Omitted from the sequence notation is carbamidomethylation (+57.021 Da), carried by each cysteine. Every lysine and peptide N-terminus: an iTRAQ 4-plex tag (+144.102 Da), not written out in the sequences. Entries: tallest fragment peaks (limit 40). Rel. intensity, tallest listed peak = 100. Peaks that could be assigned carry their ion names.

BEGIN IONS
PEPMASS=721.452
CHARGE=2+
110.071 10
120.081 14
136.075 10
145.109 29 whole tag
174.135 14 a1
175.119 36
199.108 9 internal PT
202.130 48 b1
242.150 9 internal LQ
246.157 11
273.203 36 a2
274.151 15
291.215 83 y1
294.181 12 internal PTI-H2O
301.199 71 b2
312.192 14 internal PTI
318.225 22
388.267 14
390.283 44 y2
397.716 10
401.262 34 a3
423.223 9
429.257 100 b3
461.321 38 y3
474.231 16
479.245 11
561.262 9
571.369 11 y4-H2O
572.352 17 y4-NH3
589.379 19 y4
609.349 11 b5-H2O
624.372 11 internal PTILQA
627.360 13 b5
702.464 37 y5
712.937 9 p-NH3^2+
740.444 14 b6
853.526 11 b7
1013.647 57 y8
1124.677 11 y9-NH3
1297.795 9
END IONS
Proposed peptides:
1. GVQPTILQAVK - firm
Modified residues: only the fixed ones
Bond coverage: 9 of 10
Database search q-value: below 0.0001
Protein: Serine protease 52 (Prss52, Q9D9M0)
Protein's organism: Mus musculus
Neutral mass: 1440.889 Da
Order taken from the database: P4-T5

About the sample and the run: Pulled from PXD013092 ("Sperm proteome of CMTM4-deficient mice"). Sample organism: Mus musculus. Conditions of this sample: material: sperm; itraq mix: Cmtm4 knockout and wild type. The proteins had been digested by trypsin. The instrument used was Q Exactive.